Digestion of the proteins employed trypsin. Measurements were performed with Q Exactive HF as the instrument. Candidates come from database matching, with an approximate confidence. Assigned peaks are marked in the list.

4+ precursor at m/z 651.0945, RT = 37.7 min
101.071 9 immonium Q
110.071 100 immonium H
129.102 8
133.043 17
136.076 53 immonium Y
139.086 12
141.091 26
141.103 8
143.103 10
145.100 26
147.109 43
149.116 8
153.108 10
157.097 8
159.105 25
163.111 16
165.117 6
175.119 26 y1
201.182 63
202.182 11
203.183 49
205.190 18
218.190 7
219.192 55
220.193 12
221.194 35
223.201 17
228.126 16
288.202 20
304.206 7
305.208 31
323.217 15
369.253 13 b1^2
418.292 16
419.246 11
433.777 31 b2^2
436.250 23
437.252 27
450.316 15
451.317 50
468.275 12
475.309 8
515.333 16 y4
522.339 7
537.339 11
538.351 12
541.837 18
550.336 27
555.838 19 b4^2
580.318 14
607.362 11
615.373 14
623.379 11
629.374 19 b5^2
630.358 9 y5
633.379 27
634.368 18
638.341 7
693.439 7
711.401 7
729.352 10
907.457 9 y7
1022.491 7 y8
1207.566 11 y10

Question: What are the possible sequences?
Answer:
#1 (itraq8)-K(itraq8)EPFFHGQDNYDQLVR 99%

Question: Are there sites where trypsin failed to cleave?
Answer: 1 left uncut: after K1.

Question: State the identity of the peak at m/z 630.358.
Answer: Assignment for m/z 630.358: y5, i.e. the last 5 residues (DQLVR), charge 1+.

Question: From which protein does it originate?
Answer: Casein kinase II subunit alpha (CSNK2A2, A0A452FFM4), residues 230 to 245.

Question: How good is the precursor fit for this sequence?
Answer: The calculated m/z is 651.0972, so the error is -4.1 ppm.